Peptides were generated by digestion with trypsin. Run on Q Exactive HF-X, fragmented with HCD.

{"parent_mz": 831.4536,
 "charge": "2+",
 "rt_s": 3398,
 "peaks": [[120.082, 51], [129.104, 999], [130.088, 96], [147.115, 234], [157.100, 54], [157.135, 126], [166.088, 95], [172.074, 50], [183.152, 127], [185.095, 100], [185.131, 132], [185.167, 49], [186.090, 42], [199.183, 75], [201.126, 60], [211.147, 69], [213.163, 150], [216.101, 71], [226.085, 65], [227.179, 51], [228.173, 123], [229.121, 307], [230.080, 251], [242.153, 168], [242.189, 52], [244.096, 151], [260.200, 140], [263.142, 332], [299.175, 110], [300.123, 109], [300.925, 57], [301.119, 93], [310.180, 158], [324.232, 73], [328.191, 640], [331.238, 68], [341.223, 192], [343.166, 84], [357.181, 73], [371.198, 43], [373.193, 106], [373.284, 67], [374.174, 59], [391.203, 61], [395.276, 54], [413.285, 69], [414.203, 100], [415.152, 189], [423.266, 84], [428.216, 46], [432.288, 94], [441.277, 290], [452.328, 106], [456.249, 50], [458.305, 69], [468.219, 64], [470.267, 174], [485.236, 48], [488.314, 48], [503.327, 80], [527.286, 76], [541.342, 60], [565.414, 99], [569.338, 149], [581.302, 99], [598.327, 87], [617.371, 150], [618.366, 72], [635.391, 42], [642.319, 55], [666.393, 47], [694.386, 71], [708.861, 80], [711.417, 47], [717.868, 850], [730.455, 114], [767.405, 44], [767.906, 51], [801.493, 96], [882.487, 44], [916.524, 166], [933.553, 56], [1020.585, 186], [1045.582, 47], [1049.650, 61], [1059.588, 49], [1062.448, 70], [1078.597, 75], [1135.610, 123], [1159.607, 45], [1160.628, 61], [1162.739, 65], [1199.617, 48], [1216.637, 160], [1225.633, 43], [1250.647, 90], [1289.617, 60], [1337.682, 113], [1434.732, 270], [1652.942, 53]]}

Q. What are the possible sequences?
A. KVPSDN(+0.98)SANLFDLIK (prob. 99%)

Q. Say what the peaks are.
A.
| m/z | ion |
|---|---|
| 120.08 | imm F |
| 129.10 | y(1)-18 |
| 130.09 | y(1)-17 |
| 147.12 | y(1) |
| 211.15 | b(2)-17 |
| 228.17 | b(2) |
| 242.19 | y(2)-18 |
| 260.20 | y(2) |
| 299.18 | int ANL |
| 300.12 | int PSD |
| 373.28 | y(3) |
| 415.15 | int PSDN(+0.98) |
| 488.31 | y(4) |
| 527.29 | b(5) |
| 617.37 | y(5)-18 |
| 635.39 | y(5) |
| 642.32 | b(6) |
| 708.86 | y(13)-18^2+ |
| 717.87 | y(13)^2+ |
| 730.46 | y(6)-18 |
| 767.41 | y(14)^2+ |
| 767.91 | y(14)^2+ isotope |
| 916.52 | y(8)-17 |
| 933.55 | y(8) |
| 1020.59 | y(9) |
| 1135.61 | y(10) |
| 1250.65 | y(11) |
| 1289.62 | b(12) |
| 1337.68 | y(12) |
| 1434.73 | y(13) |

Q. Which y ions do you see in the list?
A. y1, y2, y3, y4, y5, y8, y9, y10, y11, y12, y13 and y14.

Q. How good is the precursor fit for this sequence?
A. From the calculated m/z, 831.4409, an error of +15.3 ppm follows.

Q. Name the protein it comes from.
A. PTS system mannose-specific EIIAB component (C122C_1463, A0ABP2B7J4, Leuconostoc gasicomitatum), residues 297 to 311; it is shared, with other genes numbering 1.

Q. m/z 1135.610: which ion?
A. Ion y(10) is the peak at m/z 1135.610: the last 10 residues (NSANLFDLIK), charge 1+.